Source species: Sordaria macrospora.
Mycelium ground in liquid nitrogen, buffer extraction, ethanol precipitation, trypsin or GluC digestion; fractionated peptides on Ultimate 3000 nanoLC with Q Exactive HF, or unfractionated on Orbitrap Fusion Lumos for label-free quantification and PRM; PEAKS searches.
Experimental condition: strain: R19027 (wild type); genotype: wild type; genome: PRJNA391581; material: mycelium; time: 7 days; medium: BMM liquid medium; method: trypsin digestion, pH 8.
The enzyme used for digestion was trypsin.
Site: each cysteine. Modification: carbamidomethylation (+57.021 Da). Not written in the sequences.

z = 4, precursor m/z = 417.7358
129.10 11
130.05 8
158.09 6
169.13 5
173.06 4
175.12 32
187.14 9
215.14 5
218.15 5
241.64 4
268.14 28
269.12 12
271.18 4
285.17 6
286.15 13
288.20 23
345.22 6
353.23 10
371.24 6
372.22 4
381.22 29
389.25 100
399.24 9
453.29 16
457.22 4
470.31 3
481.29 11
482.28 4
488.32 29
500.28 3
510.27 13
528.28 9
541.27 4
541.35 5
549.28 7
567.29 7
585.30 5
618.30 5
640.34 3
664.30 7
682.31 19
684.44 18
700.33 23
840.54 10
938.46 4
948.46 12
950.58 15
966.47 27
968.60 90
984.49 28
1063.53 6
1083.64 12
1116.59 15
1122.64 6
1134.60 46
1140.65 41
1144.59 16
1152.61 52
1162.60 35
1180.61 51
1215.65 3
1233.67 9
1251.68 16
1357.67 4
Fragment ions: 175.12 = y1 | 288.20 = y2 | 389.25 = y3 | 488.32 = y4 | 684.44 = y6 | 840.54 = y7 | 968.60 = y8 | 1140.65 = y10 | 286.15 = b2 | 399.24 = b3 | 528.28 = b4 | 585.30 = b5 | 700.33 = b6 | 984.49 = b8 | 541.27 = b9++ | 1180.61 = b10 | 640.34 = b11++ | 158.09 = y1-NH3 | 271.18 = y2-NH3 | 372.22 = y3-NH3 | 470.31 = y4-H2O | 1122.64 = y10-H2O | 1251.68 = y11-H2O | 268.14 = b2-H2O | 269.12 = b2-NH3 | 381.22 = b3-H2O | 510.27 = b4-H2O | 567.29 = b5-H2O | 682.31 = b6-H2O | 966.47 = b8-H2O | 1063.53 = b9-H2O | 1162.60 = b10-H2O | 371.24 = a3 | 500.28 = a4 | 1152.61 = a10 | 173.06 = internal-GD | 187.14 = internal-TL-CO | 215.14 = internal-TL | 285.17 = internal-QR | 353.23 = internal-RPV | 457.22 = internal-GDQR | 481.29 = internal-QRPV
Hits:
1. ERLEGDQRPVVTLR, probability 99%
PTMs: none | Molecular formula: C70H122N24O23 | Mass error: +1.6 ppm | Backbone bonds with an ion: 12 of 13 | Protein's organism: Sordaria macrospora